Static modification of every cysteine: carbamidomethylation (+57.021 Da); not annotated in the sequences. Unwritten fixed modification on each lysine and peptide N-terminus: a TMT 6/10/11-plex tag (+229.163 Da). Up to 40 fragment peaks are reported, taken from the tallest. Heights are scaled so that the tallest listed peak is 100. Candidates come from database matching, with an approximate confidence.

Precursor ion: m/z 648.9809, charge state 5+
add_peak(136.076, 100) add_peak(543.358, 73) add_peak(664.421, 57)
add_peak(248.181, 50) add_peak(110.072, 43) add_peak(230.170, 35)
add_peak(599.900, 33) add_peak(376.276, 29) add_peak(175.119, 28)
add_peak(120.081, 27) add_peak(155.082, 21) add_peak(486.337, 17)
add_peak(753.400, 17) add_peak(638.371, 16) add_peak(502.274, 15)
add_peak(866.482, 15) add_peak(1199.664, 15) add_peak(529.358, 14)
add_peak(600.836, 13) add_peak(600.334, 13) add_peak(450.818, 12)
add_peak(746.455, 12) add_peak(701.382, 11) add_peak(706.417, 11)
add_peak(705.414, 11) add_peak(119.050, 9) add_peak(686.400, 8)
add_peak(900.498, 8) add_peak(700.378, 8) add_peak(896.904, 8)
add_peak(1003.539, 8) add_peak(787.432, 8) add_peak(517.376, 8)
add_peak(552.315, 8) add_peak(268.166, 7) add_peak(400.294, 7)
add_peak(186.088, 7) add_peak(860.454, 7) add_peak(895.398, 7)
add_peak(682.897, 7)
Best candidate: KLVTANLEYPGLANVPVHLDFDK 0.99
Elemental formula: C142[13C]12H245N32[15N]3O40 | Bonds covered: 12 of 22 | Order not fixed by the main ion series: K1-V3, Y9-V15, P16-V17, F21-D22
Fragment annotation: 110.072 Imm-H, 120.081 Imm-F, 136.076 Imm-Y, 155.082 int PG, 186.088 int AN, 230.170 tag ion, 268.166 int PGL, 376.276 y1, 400.294 b3²⁺, 450.818 b4²⁺, 486.337 b5²⁺, 502.274 y6²⁺, 543.358 b6²⁺, 552.315 int PGLANV, 599.900 b7²⁺, 600.334 y8²⁺, 600.836 y8²⁺ isotope, 638.371 y3, 664.421 b8²⁺, 753.400 y4, 866.482 y5, 1003.539 y6, 1199.664 y8

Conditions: Origin (species): Synechococcus elongatus PCC 7942 = FACHB-805. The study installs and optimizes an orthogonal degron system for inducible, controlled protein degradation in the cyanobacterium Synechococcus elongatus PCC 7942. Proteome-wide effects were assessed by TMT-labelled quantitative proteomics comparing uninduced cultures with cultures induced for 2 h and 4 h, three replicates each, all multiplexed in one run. Experimental condition: strain: PCC 7942; method: TMT labelling, nanoLC-MS/MS Q Exactive HF-X, HCD DDA; mixed conditions: uninduced, 2 h induced, 4 h induced degron system (3 replicates each). Proteins were proteolysed with trypsin.